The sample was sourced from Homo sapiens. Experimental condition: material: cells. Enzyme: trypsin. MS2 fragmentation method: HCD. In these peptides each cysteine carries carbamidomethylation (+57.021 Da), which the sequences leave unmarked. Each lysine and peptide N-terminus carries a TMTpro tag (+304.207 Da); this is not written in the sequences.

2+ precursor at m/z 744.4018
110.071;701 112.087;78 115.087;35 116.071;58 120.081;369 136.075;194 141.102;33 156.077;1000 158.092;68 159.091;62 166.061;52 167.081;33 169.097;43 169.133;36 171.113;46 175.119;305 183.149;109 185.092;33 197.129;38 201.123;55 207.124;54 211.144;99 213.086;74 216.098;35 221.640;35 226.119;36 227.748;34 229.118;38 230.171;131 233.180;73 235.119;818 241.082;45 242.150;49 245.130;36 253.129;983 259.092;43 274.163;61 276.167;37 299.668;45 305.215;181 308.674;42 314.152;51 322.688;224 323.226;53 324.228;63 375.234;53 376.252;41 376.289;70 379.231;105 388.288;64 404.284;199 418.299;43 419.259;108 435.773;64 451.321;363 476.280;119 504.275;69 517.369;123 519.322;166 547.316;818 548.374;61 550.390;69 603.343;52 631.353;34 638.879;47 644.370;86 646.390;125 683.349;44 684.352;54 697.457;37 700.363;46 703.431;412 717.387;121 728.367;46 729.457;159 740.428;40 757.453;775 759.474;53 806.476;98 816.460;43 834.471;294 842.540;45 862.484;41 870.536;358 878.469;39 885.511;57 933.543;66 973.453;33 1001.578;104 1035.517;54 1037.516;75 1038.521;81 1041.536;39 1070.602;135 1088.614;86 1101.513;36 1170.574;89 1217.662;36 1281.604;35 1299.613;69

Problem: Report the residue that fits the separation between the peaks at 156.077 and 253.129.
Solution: That is a gap of 97.052, so it matches proline (P) (residue mass 97.053).

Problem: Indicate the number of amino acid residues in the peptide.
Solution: Residue count: 11.

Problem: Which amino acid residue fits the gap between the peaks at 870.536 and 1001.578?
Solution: The difference is 131.042, which corresponds to methionine (M), residue mass 131.040.

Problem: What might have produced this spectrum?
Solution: NGAPIIMSFPH (99%)

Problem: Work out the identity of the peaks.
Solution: y1 = 156.077, y2 = 253.129, b1 = 419.259, b2 = 476.280, b3 = 547.316, b4 = 644.370, b5 = 757.453, b6 = 870.536, b7 = 1001.578, b8 = 1088.614, y2-H2O = 235.119, b5-NH3 = 740.428, b8-H2O = 1070.602, b9-H2O = 1217.662, a3 = 519.322, a5 = 729.457, a6 = 842.540, int. AP-CO = 141.102, int. AP = 169.097, int. PI-CO = 183.149, int. PI = 211.144, int. GAP = 226.119, int. IM = 245.130, int. PII = 324.228, imm. H = 110.071, imm. F = 120.081, whole tag = 305.215